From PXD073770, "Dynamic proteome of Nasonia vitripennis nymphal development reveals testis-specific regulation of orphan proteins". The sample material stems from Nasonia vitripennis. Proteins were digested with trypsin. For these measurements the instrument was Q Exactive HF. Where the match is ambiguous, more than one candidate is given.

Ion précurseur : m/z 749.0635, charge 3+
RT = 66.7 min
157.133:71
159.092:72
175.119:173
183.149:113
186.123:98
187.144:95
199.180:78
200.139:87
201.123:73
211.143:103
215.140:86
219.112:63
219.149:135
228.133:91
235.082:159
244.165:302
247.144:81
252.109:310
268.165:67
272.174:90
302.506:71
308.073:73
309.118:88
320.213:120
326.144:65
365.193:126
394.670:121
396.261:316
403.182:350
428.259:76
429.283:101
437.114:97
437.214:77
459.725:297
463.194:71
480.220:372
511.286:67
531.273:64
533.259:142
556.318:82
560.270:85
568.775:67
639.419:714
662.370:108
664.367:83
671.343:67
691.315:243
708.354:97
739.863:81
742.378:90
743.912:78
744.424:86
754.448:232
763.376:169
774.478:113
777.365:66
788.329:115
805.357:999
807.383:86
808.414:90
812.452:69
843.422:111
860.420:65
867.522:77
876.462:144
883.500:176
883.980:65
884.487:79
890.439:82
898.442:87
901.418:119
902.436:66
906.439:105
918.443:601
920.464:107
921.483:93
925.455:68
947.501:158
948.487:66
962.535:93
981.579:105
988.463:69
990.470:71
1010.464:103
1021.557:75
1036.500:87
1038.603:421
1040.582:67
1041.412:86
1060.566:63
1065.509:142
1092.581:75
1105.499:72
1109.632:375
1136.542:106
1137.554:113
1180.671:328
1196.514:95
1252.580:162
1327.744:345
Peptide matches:
1) NHLDPNNIFAAGNLDPLGKPK, probability 0.99
Modified residues: none | Chemical formula: C100H157N29O30 | Cleavages seen: 15 of 20 | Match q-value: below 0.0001 | Order not shown by the fragments: N1-H2, P5-N6, P16-L17, G18-K19, P20-K21
Peak identities: 183.149: int PL-CO | 186.123: int GK | 200.139: int NI-CO | 211.143: int PL | 219.112: int FA | 228.133: int NI | 235.082: b2-NH3 | 244.165: y2 | 252.109: b2 | 268.165: int PLG | 320.213: y6 2+ | 326.144: int PNN | 365.193: b3 | 394.670: b7-NH3 2+ | 396.261: int PLGK | 403.182: b7 2+ | 429.283: y4 | 459.725: b8 2+ | 463.194: b4-NH3 | 480.220: b4 | 511.286: y10-NH3 2+ | 533.259: b9 2+ | 560.270: b10-NH3 2+ | 568.775: b10 2+ | 639.419: y6 | 664.367: y13 2+ | 691.315: b6 | 754.448: y7 | 777.365: a7 | 788.329: b7-NH3 | 805.357: b7 | 867.522: y8 | 901.418: b8-NH3 | 918.443: b8 | 981.579: y9 | 1021.557: y10-NH3 | 1038.603: y10 | 1065.509: b9 | 1109.632: y11 | 1136.542: b10 | 1137.554: b10 iso1 | 1180.671: y12 | 1327.744: y13